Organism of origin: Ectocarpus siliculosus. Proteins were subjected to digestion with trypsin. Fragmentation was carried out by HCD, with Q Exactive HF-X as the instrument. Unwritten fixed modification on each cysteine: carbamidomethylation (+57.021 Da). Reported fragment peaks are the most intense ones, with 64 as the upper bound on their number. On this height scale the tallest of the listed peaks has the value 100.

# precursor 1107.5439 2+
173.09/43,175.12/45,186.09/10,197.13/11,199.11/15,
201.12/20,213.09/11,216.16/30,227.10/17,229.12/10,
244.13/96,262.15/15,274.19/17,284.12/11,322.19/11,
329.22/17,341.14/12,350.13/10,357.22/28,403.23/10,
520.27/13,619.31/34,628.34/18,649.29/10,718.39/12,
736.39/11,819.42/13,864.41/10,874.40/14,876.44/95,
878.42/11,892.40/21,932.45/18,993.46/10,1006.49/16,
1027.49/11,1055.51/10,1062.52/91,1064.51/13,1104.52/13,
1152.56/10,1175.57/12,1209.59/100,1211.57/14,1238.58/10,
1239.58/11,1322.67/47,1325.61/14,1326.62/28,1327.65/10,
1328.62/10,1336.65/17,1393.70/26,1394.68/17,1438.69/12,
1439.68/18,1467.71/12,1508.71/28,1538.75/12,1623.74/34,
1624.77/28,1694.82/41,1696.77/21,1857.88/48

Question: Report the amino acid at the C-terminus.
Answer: Arginine, i.e. R.

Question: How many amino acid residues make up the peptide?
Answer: It has 20 residues.

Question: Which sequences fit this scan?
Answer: TAAIYADDALFWGTVSEEVR
Probability correct: 99%

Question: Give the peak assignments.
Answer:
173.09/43 b2,175.12/45 y1,186.09/10 unknown,197.13/11 unknown,199.11/15 unknown,
201.12/20 TV internal,213.09/11 unknown,216.16/30 unknown,227.10/17 unknown,229.12/10 EV internal,
244.13/96 b3,262.15/15 unknown,274.19/17 y2,284.12/11 unknown,322.19/11 unknown,
329.22/17 a4,341.14/12 unknown,350.13/10 YAD internal,357.22/28 b4,403.23/10 y3,
520.27/13 b5,619.31/34 y5,628.34/18 unknown,649.29/10 unknown,718.39/12 unknown,
736.39/11 unknown,819.42/13 y7,864.41/10 a9,874.40/14 b9-H2O,876.44/95 y8,
878.42/11 unknown,892.40/21 b9,932.45/18 unknown,993.46/10 unknown,1006.49/16 unknown,
1027.49/11 unknown,1055.51/10 unknown,1062.52/91 y9,1064.51/13 unknown,1104.52/13 unknown,
1152.56/10 b11,1175.57/12 unknown,1209.59/100 y10,1211.57/14 unknown,1238.58/10 unknown,
1239.58/11 unknown,1322.67/47 y11,1325.61/14 unknown,1326.62/28 unknown,1327.65/10 unknown,
1328.62/10 unknown,1336.65/17 unknown,1393.70/26 y12,1394.68/17 unknown,1438.69/12 unknown,
1439.68/18 unknown,1467.71/12 unknown,1508.71/28 unknown,1538.75/12 unknown,1623.74/34 y14,
1624.77/28 unknown,1694.82/41 y15,1696.77/21 unknown,1857.88/48 y16